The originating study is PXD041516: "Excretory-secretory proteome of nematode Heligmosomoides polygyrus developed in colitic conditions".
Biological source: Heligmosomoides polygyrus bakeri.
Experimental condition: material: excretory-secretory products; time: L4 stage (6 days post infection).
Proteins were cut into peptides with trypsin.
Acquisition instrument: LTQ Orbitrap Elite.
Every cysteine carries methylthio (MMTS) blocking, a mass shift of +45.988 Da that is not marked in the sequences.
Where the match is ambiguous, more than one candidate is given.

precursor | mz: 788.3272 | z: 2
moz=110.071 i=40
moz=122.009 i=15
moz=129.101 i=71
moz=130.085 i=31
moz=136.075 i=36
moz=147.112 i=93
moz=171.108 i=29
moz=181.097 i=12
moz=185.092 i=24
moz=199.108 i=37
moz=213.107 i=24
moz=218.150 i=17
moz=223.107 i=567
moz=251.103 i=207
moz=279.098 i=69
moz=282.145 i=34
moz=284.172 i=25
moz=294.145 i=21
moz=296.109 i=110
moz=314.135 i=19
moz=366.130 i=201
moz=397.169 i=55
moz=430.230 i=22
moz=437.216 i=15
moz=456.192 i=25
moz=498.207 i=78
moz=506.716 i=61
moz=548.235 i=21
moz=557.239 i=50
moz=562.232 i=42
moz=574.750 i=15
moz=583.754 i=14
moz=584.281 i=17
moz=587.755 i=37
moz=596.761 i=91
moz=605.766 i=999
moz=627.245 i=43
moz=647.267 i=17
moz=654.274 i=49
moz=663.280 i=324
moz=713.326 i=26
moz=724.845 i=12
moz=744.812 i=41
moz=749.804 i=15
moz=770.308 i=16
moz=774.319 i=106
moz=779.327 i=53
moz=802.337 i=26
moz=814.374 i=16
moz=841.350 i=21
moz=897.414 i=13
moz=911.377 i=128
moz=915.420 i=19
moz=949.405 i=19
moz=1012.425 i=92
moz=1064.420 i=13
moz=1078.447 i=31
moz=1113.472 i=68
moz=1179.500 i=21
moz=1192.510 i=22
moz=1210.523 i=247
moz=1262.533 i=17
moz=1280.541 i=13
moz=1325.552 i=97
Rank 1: SYDPTTHFETTCK - very high
PTMs: only the fixed ones
Chemical formula: C67H98N16O24S2
Calculated mass: 1574.6381 Da
Bond coverage: 12 of 12
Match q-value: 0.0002
From protein: Rab GDP dissociation inhibitor (HPBE_LOCUS9202, A0A183FNT2)
Location: 403-415
Protein's organism: Heligmosomoides polygyrus
Neutral mass: 1574.640 Da
Residues whose order the peaks leave open: none
Ion assignments:
ion	m/z
imm H	110.071
y1-H2O	129.101
y1-NH3	130.085
imm Y	136.075
y1	147.112
int. PT-H2O	181.097
int. PT	199.108
a2	223.107
b2	251.103
int. YD	279.098
y2	296.109
int. DPT	314.135
b3	366.130
int. PTTH	437.216
y7 2+	456.192
y4	498.207
y8 2+	506.716
y9-H2O 2+	548.235
y9 2+	557.239
int. PTTHF	584.281
y10-H2O 2+	596.761
y10 2+	605.766
y5	627.245
b6-H2O	647.267
y11-H2O 2+	654.274
y11 2+	663.280
int. PTTHFE	713.326
y12 2+	744.812
y6	774.319
prec-H2O 2+	779.327
b7	802.337
y7	911.377
b8	949.405
y8	1012.425
b9	1078.447
y9	1113.472
b10	1179.500
y10-H2O	1192.510
y10	1210.523
b11-H2O	1262.533
b11	1280.541
y11	1325.552